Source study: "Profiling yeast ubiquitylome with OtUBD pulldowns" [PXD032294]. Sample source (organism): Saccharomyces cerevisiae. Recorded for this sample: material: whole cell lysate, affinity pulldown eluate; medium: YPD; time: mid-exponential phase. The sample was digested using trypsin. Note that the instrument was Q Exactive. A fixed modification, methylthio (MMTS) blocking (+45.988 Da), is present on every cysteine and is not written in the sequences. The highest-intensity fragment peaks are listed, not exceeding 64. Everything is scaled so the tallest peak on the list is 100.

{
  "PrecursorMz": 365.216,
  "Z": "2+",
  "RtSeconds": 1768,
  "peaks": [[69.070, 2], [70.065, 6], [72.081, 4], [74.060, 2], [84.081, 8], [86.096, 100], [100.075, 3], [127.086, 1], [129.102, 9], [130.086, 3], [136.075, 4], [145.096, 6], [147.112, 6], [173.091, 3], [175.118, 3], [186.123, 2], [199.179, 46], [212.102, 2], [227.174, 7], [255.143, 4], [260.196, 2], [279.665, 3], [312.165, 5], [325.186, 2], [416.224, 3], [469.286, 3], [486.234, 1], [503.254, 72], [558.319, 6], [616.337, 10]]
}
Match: IISSGPR
Confidence in the match: secure
Chemical formula: C31H56N10O10
Monoisotopic mass: 728.4181 Da
Share of listed intensity explained: 78%
Cleavages seen: 4 of 6
Precursor neutral mass: 728.417 Da
Order not fixed by the main ion series: S4-P6
Assignments: 70.065 -> imm P | 86.096 -> imm L/I | 175.118 -> y1 | 199.179 -> a2 | 227.174 -> b2 | 255.143 -> y2-NH3 | 312.165 -> y3-NH3 | 416.224 -> y4 | 503.254 -> y5 | 616.337 -> y6